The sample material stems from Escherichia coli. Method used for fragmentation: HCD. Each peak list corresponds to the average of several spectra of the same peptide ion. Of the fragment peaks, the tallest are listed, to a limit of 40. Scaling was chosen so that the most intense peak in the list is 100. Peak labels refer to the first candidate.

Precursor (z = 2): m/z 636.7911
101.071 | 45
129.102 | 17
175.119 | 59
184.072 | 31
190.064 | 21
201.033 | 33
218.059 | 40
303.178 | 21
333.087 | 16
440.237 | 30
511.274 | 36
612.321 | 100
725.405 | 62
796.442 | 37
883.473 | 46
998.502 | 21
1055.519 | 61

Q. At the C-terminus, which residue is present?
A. Arginine [R].

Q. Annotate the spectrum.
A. y5+ = 612.32; y6+ = 725.41; y10+ = 1055.52; y1+ = 175.12; y8+ = 883.47; Imm-Q = 101.07; b2+ = 218.06; y7+ = 796.44; y4+ = 511.27; y3+ = 440.24; y2+ = 303.18; a2+ = 190.06; y9+ = 998.50; internal C(+57.02)GD = 333.09

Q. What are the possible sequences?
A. {"GC(+57.02)GDSAITAHQR": 0.99}

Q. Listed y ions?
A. y1, y2, y3, y4, y5, y6, y7, y8, y9 and y10.